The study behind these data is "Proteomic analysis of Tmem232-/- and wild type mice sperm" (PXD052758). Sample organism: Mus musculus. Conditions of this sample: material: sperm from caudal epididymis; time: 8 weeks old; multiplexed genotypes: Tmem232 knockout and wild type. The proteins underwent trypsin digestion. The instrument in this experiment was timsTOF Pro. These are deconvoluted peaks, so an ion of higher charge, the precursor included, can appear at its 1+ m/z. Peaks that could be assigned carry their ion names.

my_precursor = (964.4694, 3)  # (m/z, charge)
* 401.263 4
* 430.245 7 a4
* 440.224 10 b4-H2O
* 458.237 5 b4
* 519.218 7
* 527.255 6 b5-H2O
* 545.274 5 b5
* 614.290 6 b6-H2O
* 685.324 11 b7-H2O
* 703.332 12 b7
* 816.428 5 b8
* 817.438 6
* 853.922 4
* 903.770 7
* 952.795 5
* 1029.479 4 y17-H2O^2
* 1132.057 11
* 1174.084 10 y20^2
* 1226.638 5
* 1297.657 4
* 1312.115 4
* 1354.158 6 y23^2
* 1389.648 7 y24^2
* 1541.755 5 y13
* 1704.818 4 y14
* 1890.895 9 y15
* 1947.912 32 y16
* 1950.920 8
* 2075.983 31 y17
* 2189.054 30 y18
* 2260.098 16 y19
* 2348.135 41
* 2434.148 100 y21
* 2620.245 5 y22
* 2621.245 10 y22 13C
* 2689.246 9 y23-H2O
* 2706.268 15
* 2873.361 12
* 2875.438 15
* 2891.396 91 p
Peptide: LASWSSAIQGWYNEYKDLTYDVGPK (very strong, 99%)
Modifications: none
Formula: C134H191N31O41
Matched intensity: 75%
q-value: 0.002
Source protein: Cysteine-rich secretory protein 1 (Crisp1, Q03401)
Protein's organism: Mus musculus
Cleavage: one end was not made by the enzyme